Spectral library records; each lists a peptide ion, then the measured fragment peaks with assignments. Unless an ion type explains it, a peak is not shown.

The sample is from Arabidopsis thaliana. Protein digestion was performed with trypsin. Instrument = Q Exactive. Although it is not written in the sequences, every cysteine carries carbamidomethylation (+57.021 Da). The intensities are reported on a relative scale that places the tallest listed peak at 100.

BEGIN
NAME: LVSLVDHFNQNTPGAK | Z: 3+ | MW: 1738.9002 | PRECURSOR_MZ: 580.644
ProductMz;Height;Ion
120.081;9;imm F
129.103;16;y1-H2O
130.087;8;y1-NH3
147.114;14;y1
155.082;9;PG internal
185.166;100;a2
201.124;18;y2-NH3
213.161;25;b2
218.151;8;y2
225.100;9;DH-CO internal
226.119;8;PGA internal
243.110;3;NQ internal
253.094;10;DH internal
275.173;5;y3
282.182;5;b3-H2O
300.195;8;b3
352.162;3;VDH internal
354.215;3;y4-H2O
372.226;61;y4
473.277;5;y5
557.276;19;y10^2
587.319;3;y6
614.794;5;y11^2
664.322;4;y12^2
664.825;4;y12^2 iso1
715.384;3;y7
755.872;5;y14-NH3^2
764.383;29;y14^2
812.391;4;y8-NH3
813.921;4;y15^2
829.420;20;y8
959.471;3;y9-NH3
976.490;21;y9
1095.544;3;y10-H2O
1113.549;9;y10
1228.571;8;y11
END
Probability correct: 99%

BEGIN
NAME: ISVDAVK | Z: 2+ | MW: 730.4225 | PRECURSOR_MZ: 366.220
ProductMz;Height;Ion
129.103;23;y1-H2O
130.087;14;y1-NH3
143.119;27;AV-CO internal
147.113;30;y1
159.114;11;SV-CO internal
171.114;4;AV internal
173.129;28;a2
187.108;17;SV internal
201.125;13;b2
215.105;3;VD internal
246.183;32;y2
286.142;22;VDA internal
302.135;26;SVD internal
317.221;20;y3
357.217;10;p-H2O^2
373.175;48;SVDA internal
432.245;21;y4
486.262;5;b5
531.318;27;y5
600.340;4;y6-H2O
618.349;100;y6
END
Probability correct: 99%

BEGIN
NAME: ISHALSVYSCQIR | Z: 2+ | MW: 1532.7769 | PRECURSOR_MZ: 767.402
ProductMz;Height;Ion
136.076;30;imm Y
173.129;9;a2
175.120;57;y1
201.124;17;b2
296.134;21;SHA internal
320.170;30;b3-H2O
338.185;53;b3
391.206;8;b4-H2O
409.222;49;b4
522.302;31;b5
663.319;9;y5
667.328;25;y11^2
826.396;49;y6
925.464;35;y7
1012.497;100;y8
1125.575;98;y9
1196.611;83;y10
END
Probability correct: 99%